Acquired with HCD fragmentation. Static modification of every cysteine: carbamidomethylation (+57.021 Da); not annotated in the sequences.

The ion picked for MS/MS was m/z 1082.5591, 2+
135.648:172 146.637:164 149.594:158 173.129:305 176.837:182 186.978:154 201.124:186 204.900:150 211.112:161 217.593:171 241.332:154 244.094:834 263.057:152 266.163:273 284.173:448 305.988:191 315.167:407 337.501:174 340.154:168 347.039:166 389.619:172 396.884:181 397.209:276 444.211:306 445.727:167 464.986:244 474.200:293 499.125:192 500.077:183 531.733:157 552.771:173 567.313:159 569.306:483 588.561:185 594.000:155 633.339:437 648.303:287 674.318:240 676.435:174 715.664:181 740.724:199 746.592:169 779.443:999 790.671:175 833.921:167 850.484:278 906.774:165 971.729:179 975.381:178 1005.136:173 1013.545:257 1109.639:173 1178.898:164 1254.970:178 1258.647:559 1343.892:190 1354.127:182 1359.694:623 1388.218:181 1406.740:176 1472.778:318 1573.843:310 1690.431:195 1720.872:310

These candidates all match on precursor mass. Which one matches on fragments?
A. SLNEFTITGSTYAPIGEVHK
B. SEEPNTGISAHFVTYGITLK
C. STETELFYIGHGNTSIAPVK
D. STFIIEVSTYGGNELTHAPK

Choice A, SLNEFTITGSTYAPIGEVHK. Matched b and y ions stand at 11 for A, 0 for B, 0 for C and 0 for D.

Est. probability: 0.90
Assigned peaks:
mz,ion
173.129,a2
201.124,b2
266.163,y2-H2O
284.173,y2
315.167,b3
397.209,internal PIGE
444.211,b4
569.306,y5
633.339,internal PIGEVH
674.318,b6-H2O
779.443,y7
850.484,y8
1013.545,y9
1258.647,y12
1359.694,y13
1472.778,y14